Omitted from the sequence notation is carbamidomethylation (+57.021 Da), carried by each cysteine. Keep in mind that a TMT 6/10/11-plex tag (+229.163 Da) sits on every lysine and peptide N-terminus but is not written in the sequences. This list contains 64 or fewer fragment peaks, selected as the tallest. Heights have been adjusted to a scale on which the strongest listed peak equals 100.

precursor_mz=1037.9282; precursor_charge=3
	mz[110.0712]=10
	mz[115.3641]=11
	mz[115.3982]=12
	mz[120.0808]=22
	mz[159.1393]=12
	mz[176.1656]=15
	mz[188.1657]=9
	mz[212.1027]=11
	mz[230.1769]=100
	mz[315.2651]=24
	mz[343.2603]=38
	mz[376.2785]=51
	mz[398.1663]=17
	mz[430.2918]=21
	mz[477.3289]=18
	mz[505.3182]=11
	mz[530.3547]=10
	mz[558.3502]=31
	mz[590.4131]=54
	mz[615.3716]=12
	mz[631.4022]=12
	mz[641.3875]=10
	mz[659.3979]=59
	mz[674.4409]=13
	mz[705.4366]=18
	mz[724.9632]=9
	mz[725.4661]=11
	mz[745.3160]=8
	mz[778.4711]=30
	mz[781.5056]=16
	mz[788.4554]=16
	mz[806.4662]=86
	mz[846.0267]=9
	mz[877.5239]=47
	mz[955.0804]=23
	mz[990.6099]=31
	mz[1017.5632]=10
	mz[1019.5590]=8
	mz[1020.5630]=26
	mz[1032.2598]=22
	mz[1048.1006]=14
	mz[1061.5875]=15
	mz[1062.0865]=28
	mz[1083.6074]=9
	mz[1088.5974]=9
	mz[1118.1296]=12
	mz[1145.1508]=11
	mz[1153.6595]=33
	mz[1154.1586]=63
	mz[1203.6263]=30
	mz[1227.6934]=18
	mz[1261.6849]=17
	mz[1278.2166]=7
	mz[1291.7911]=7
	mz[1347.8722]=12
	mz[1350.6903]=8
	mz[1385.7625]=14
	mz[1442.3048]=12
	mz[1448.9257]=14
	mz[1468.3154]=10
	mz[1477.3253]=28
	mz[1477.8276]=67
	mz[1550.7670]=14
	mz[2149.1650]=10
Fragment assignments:
| m/z | ion |
|---|---|
| 376.2785 | y1 |
| 477.3289 | y2 |
| 590.4131 | y3 |
| 705.4366 | y4 |
| 877.5239 | y6 |
| 990.6099 | y7 |
| 1347.8722 | y8 |
| 674.4409 | y8^2 |
| 1448.9257 | y9 |
| 724.9632 | y9^2 |
| 781.5056 | y10^2 |
| 846.0267 | y11^2 |
| 955.0804 | y13^2 |
| 1048.1006 | y15^2 |
| 343.2603 | b1 |
| 430.2918 | b2 |
| 558.3502 | b3 |
| 659.3979 | b4 |
| 806.4662 | b5 |
| 1017.5632 | b7 |
| 1088.5974 | b8 |
| 1203.6263 | b9 |
| 1350.6903 | b10 |
| 1550.7670 | b12 |
| 1061.5875 | b15^2 |
| 1118.1296 | b16^2 |
| 1153.6595 | b17^2 |
| 1261.6849 | b19^2 |
| 641.3875 | b4-18 |
| 788.4554 | b5-18 |
| 1145.1508 | b17-17^2 |
| 315.2651 | a1 |
| 530.3547 | a3 |
| 631.4022 | a4 |
| 778.4711 | a5 |
| 1032.2598 | parent-17^3 |
| 212.1027 | int. PN |
| 398.1663 | int. PNAD |
| 120.0808 | immonium F |
| 725.4661 | y9^2 M+1 |
| 1062.0865 | b15^2 M+1 |
| 1154.1586 | b17^2 M+1 |
Match: LSQTFPNADFAEITKLATDLTK
Estimated confidence: 90%
Molecular formula: C133[13C]12H234N29[15N]3O42 | Calculated mass: 3110.7472 Da | Mass error: +5.0 ppm | Matched intensity: 71% | Backbone bonds with an ion: 20 of 21 | Measured neutral mass: 3110.763 Da | Order not shown by the fragments: P6-N7

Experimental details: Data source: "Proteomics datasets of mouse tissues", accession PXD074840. Species sampled: Mus musculus. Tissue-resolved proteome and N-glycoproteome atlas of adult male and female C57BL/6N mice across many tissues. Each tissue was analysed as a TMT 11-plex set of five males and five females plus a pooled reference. Recorded for this sample: strain: C57BL/6N; sex: male and female mixed in TMT set. Digestion of the proteins employed trypsin. The peptide ions were fragmented by HCD; the mass spectrometer was Orbitrap Exploris 240.